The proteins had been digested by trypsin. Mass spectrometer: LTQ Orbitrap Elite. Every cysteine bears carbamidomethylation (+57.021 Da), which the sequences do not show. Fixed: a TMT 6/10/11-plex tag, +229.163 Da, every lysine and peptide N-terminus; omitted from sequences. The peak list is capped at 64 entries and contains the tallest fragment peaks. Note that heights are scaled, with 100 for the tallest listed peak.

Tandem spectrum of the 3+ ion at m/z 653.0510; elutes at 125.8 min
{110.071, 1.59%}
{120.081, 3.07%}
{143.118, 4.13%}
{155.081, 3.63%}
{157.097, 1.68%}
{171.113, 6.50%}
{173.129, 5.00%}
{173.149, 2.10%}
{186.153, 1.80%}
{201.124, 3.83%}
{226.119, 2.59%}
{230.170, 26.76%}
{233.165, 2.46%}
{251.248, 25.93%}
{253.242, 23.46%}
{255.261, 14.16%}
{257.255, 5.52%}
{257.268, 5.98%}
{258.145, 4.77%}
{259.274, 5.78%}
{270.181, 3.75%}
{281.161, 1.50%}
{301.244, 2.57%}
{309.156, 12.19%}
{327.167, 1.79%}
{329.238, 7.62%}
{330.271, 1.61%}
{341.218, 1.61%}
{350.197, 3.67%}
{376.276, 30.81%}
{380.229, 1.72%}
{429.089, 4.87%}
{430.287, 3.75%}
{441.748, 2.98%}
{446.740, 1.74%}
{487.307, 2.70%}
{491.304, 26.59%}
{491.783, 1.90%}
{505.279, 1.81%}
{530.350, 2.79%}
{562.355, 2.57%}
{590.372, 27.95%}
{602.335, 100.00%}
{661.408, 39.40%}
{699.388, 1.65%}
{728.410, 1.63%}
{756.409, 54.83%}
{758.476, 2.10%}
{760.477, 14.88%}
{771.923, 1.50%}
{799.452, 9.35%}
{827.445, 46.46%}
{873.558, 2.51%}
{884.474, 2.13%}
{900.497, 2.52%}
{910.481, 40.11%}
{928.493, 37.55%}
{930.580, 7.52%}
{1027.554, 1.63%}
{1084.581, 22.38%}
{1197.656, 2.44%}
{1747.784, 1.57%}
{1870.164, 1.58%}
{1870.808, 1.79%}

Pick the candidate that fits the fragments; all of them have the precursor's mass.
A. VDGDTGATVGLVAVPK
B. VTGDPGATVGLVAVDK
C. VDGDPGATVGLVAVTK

Pick B, VTGDPGATVGLVAVDK.

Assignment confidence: 0.99
Assigned peaks:
143.12,internal GL-CO
155.08,internal PG
157.10,internal VG
171.11,internal GL
173.13,internal TV-CO
201.12,internal TV
226.12,internal PGA
230.17,whole tag
258.15,internal TVG
270.18,internal VGL
301.24,a1
327.17,internal PGAT
329.24,b1
341.22,internal GLVA
376.28,y1
430.29,b2
487.31,b3
491.30,y2
590.37,y3
602.34,b4
661.41,y4
699.39,b5
728.41,a6
756.41,b6
760.48,y5
799.45,a7
827.45,b7
873.56,y6
900.50,a8
910.48,b8-H2O
928.49,b8
930.58,y7
1027.55,b9
1084.58,b10
1197.66,b11